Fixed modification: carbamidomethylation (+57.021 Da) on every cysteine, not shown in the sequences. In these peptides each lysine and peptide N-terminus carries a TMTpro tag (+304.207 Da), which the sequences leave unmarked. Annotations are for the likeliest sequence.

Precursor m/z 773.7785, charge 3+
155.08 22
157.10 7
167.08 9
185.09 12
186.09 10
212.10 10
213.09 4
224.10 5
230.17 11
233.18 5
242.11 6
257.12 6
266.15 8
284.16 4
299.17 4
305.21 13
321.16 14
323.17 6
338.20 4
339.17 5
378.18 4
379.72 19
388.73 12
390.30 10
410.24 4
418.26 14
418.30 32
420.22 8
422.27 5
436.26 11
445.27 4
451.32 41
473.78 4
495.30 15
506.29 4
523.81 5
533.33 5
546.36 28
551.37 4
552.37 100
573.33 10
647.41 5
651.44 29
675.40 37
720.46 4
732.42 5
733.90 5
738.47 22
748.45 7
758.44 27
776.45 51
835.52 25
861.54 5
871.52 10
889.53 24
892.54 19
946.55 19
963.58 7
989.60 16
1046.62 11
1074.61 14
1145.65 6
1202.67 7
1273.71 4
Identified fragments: 451.32 [y1], 552.37 [y2], 651.44 [y3], 738.47 [y4], 835.52 [y5], 418.26 [y5++], 892.54 [y6], 989.60 [y7], 495.30 [y7++], 1046.62 [y8], 523.81 [y8++], 418.30 [b1], 546.36 [b2], 675.40 [b3], 776.45 [b4], 889.53 [b5], 946.55 [b6], 1074.61 [b7], 1145.65 [b8], 1202.67 [b9], 1273.71 [b10], 720.46 [y4-H2O], 758.44 [b4-H2O], 871.52 [b5-H2O], 390.30 [a1], 647.41 [a3], 748.45 [a4], 861.54 [a5], 155.08 [int. GP], 157.10 [int. PS-CO], 167.08 [int. PS-H2O], 185.09 [int. PS], 186.09 [int. GQ], 212.10 [int. GPG], 224.10 [int. GPS-H2O], 242.11 [int. GPS], 257.12 [int. GQA], 266.15 [int. PSV-H2O], 284.16 [int. PSV], 299.17 [int. LGQ], 339.17 [int. PGPS], 305.21 [whole tag]
Match: LQETLGQAGAGPGPSVTK
ID confidence: 0.99
Theoretical neutral mass: 2318.3091 Da | Precursor mass error: +2.0 ppm | Bond coverage: 17 of 17 | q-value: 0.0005 | Protein: Tyrosine-protein phosphatase non-receptor type 23 (Ptpn23, O88902) | Order taken from the database: none

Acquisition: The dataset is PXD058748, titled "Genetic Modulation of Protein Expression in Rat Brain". The specimen is from Rattus norvegicus. Protease for the digest: trypsin. Fragmentation was carried out by HCD, with Orbitrap Fusion as the instrument.